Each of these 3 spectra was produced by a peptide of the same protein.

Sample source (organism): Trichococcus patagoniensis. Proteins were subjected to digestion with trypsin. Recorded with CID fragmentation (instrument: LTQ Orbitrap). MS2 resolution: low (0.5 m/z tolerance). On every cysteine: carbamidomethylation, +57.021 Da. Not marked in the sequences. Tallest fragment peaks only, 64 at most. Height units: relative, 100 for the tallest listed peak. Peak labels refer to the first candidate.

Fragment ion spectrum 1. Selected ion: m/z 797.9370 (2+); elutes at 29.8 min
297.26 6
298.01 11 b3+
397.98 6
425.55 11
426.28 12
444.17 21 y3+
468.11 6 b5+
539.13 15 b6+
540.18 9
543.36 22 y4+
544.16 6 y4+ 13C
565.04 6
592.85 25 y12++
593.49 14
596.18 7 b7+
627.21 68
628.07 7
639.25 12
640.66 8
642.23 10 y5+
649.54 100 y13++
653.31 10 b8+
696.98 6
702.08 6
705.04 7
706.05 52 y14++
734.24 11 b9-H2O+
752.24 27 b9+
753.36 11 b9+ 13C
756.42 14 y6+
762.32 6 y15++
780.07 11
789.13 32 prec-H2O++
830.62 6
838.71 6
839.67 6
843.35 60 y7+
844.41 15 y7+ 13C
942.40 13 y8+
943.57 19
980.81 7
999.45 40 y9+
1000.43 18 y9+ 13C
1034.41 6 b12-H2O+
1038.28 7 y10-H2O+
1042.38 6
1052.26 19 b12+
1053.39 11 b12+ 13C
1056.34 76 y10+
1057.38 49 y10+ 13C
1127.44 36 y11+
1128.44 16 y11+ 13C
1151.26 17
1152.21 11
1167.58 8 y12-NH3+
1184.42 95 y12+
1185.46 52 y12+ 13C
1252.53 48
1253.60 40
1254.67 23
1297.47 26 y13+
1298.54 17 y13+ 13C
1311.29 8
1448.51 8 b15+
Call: ALIIGAGGVSNVVCHK
Confidence: 99%

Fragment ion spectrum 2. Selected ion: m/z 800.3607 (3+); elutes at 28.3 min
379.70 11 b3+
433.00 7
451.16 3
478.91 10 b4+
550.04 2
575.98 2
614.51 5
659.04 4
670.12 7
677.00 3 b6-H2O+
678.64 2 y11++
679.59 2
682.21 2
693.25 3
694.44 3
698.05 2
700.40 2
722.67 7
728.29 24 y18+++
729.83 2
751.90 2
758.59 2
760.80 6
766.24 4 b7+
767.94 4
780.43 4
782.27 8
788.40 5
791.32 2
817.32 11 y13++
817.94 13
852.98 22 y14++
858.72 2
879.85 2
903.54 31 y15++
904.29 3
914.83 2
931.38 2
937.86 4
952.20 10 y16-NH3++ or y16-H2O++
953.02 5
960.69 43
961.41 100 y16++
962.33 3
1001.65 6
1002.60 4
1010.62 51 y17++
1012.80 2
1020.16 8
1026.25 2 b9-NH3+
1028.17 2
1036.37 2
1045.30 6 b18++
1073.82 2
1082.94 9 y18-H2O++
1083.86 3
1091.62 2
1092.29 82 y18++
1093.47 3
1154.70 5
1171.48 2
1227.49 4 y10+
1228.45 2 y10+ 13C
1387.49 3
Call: TDYVDTANYEPEDTAKFEYK
Confidence: 99%

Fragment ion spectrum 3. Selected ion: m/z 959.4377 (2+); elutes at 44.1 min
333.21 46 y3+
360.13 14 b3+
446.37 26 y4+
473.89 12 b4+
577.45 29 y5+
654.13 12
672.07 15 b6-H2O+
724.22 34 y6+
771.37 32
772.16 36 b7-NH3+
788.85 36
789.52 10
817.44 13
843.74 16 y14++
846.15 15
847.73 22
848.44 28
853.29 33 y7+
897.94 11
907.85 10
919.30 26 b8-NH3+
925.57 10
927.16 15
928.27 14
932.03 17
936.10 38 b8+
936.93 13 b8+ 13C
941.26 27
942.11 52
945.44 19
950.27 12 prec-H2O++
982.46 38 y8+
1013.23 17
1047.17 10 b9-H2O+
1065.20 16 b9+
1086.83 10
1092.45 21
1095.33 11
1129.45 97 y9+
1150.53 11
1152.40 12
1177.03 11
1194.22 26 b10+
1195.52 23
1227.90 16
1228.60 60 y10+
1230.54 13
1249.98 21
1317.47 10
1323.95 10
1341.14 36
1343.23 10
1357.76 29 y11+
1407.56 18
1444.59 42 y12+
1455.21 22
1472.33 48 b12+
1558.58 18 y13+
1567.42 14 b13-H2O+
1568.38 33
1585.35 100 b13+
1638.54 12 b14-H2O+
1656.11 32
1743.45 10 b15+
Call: CAQNSEVFEEFMIASR
Confidence: 90%

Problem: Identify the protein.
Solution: Carboxynorspermidine dehydrogenase (C8U37_12522, A0A2T5IAU4).

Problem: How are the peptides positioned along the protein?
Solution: ALIIGAGGVSNVVCHK (4-19), CAQNSEVFEEFMIASR (20-35), TDYVDTANYEPEDTAKFEYK (104-123).

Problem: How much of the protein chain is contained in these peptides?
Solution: Coverage = 52/403 residues = 13%.